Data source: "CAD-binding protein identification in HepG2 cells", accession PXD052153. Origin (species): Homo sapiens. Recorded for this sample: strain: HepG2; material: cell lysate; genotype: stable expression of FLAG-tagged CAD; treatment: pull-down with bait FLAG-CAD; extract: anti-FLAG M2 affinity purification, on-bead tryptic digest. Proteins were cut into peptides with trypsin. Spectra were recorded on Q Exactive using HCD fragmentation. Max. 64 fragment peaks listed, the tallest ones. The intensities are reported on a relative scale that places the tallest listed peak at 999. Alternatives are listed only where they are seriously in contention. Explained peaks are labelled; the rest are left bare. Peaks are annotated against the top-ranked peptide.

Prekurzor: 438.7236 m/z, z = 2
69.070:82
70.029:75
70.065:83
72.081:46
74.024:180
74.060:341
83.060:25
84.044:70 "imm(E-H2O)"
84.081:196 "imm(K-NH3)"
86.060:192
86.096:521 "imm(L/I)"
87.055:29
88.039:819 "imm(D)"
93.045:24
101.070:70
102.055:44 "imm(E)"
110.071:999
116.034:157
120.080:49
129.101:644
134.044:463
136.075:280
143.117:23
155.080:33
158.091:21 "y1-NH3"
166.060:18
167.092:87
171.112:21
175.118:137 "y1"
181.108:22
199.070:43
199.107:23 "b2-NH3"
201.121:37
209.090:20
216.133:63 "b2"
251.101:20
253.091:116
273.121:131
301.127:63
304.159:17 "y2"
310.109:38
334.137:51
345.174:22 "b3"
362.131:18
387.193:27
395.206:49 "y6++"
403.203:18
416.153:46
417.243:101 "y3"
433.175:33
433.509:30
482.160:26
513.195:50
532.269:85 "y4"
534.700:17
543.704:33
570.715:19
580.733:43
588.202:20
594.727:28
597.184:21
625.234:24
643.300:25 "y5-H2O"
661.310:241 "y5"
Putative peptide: SKEDIER - good, 90%
Precursor error: -2.5 ppm